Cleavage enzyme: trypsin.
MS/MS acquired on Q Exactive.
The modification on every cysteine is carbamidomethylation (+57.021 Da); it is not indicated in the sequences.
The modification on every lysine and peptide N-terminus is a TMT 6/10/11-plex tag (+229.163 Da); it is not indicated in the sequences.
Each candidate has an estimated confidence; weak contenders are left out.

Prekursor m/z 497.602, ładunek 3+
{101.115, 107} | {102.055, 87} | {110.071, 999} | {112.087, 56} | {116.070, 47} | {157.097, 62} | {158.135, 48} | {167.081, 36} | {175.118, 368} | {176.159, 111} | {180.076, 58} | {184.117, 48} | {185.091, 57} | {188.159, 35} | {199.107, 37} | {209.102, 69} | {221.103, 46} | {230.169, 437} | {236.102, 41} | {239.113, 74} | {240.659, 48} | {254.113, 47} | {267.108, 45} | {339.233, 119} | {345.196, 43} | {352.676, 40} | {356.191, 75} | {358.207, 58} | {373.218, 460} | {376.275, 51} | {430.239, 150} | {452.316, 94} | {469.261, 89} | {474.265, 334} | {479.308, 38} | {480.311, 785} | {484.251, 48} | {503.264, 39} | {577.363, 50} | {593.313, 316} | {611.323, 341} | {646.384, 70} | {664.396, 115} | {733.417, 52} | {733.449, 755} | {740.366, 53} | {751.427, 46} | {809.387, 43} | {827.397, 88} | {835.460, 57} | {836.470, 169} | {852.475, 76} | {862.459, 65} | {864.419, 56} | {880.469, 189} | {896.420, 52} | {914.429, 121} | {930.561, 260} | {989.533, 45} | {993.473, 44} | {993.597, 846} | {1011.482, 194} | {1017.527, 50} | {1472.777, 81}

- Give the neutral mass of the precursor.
  1489.784 Da, which is the difference m/z − 1.00728 multiplied by 3.

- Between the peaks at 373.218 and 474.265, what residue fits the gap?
  Here the gap is 101.047, a match for threonine (T) with its residue mass of 101.048.

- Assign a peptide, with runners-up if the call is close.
  HLPSSEHTPTR
Reliability: 99%

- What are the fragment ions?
  110.071 [imm(H)] | 480.311 [b2] | 373.218 [y3] | 230.169 [whole tag] | 175.118 [y1] | 611.323 [y5] | 474.265 [y4] | 593.313 [y5-H2O] | 1011.482 [y9] | 880.469 [b6] | 914.429 [y8] | 339.233 [a1] | 664.396 [b4] | 452.316 [a2] | 827.397 [y7] | 102.055 [imm(E)] | 852.475 [a6] | 356.191 [y3-NH3] | 239.113 [int(HT)] | 646.384 [b4-H2O] | 862.459 [b6-H2O] | 157.097 [int(PS-CO)] | 185.091 [int(PS)] | 112.087 [imm(R-NH3)] | 740.366 [y6] | 896.420 [y8-H2O] | 733.417 [b5-H2O] | 577.363 [b3] | 1017.527 [b7] | 240.659 [b2++] | 184.117 [b1++] | 751.427 [b5] | 221.103 [int(HT-H2O)] | 989.533 [a7] | 267.108 [int(EH)] | 993.473 [y9-H2O] | 809.387 [y7-H2O] | 199.107 [int(TP)] | 167.081 [int(PS-H2O)]

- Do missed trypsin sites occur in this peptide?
  Count: 0.

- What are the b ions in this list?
  b1, b2, b3, b4, b5, b6 and b7.

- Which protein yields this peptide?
  DBF4-type domain-containing protein (NEMVEDRAFT_v1g212050, A7SGR8), residues 504 to 514.

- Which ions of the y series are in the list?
  y1, y3, y4, y5, y6, y7, y8 and y9.